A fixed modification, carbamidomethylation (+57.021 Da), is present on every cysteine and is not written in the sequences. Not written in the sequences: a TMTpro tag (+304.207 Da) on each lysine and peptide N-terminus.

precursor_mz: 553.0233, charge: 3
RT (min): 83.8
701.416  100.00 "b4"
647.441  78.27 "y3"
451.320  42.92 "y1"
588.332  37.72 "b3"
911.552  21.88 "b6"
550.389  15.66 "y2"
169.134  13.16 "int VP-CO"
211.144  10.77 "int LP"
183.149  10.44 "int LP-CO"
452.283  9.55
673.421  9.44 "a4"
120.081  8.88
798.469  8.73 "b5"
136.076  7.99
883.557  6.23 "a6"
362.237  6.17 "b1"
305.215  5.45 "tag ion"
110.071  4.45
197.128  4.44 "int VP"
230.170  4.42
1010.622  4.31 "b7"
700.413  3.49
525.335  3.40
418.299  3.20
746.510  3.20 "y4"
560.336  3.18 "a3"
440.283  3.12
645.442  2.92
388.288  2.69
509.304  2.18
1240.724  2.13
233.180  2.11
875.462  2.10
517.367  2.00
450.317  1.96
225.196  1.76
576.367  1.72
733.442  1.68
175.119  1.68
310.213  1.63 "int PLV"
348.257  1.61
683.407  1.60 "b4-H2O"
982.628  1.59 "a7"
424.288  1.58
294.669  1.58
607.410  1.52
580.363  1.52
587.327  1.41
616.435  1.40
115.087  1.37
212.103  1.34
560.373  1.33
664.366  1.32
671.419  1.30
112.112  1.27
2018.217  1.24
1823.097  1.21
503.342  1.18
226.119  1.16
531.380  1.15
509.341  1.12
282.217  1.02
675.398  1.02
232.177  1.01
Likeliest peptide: GPELPLVPVK
Posterior probability: 99%
Modifications: only the fixed ones | Molecular formula: C66[13C]14H135N13[15N]4O19 | Neutral mass: 1656.048 Da | Residues whose order the peaks leave open: P2-E3

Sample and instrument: Taxon: Rattus norvegicus. The sample: material: hippocampus; time: young adult (8 weeks old at start); tmt mix: ethanol gavage and water gavage rats; fraction: 10. Peptides were generated by digestion with trypsin. Recorded on Q Exactive HF.